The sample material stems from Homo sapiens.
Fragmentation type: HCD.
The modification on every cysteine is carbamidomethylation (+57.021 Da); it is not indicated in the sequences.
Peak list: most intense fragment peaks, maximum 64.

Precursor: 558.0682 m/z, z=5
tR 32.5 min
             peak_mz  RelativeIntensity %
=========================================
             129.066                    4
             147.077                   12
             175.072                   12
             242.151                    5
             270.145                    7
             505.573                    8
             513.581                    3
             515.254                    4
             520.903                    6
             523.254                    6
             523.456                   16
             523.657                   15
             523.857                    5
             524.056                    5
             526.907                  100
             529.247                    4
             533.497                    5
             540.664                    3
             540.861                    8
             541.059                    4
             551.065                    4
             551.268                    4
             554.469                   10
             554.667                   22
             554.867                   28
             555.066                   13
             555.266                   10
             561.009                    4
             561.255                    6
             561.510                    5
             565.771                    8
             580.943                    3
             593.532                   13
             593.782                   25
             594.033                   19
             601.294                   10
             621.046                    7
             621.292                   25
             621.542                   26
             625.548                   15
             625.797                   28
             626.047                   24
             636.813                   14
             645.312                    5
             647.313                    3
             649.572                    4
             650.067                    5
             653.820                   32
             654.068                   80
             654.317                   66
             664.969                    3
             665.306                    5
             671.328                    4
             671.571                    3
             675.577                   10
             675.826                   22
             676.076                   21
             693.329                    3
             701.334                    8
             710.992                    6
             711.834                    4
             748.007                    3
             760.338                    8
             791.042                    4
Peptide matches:
  SSLQLQHHDTTHEAATYGSMRPYR (90%)
PTMs: none
Monoisotopic mass: 2785.2991 Da
Error: +2.0 ppm
Intensity explained: 29%
Backbone bonds with an ion: 11 of 23
Taxon: Homo sapiens
Fragment ions:
147.077 → a2
175.072 → b2
270.145 → b3-H2O
505.573 → b13+++
513.581 → y13+++
515.254 → y8++
523.254 → y22^5
523.456 → y22^5 M+1
523.657 → y22^5 M+2
523.857 → y22^5 M+3
529.247 → b14+++
540.664 → y23^5
540.861 → y23^5 M+1
541.059 → y23^5 M+2
554.469 → p-H2O^5
554.667 → p-NH3^5
554.867 → p-NH3^5 M+1
555.066 → p-NH3^5 M+2
555.266 → p-NH3^5 M+3
565.771 → y9++
580.943 → y15+++
601.294 → y10++
636.813 → y11++
664.969 → y17+++
665.306 → y17+++ M+1
693.329 → b12++
701.334 → y12++
791.042 → y20+++